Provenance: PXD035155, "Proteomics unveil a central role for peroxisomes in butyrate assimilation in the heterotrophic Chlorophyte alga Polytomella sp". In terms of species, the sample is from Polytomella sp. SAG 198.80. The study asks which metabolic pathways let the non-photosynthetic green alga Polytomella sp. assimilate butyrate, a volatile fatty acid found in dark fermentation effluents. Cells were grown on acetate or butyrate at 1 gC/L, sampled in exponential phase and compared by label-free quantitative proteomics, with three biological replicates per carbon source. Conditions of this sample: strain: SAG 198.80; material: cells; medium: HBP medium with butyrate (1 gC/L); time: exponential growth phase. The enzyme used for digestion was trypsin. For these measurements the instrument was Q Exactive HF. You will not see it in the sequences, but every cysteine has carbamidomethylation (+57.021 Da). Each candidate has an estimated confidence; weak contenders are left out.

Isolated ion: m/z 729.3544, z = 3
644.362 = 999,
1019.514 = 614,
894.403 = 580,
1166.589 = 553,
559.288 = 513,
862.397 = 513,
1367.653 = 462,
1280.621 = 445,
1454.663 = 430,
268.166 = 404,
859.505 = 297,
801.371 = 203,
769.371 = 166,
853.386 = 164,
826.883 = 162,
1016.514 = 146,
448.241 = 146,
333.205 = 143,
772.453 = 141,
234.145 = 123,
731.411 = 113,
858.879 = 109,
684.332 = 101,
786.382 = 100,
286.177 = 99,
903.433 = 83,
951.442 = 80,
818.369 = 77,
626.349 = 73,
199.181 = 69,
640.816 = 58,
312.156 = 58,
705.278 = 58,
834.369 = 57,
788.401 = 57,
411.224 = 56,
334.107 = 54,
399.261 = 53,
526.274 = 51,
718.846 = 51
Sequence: ATLIADM[+15.9949]SSNFCSKPVDVSK
How sure: 0.99
Not ruled out: none
Modifications: oxidation on M7; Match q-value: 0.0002
Peak annotations: 234.145 is y2, 268.166 is b3-H2O, 286.177 is b3, 312.156 is int. PVD, 334.107 is int. ADM[+15.9949], 399.261 is b4, 411.224 is int. PVDV, 448.241 is y4, 626.349 is y6-H2O, 640.816 is y11++, 644.362 is y6, 684.332 is y12++, 718.846 is y13-H2O++, 769.371 is y14-CH4SO++, 772.453 is y7, 801.371 is y14++, 826.883 is y15-CH4SO++, 858.879 is y15++, 859.505 is y8, 862.397 is y16-CH4SO++, 894.403 is y16++, 1019.514 is y9, 1166.589 is y10, 1280.621 is y11, 1367.653 is y12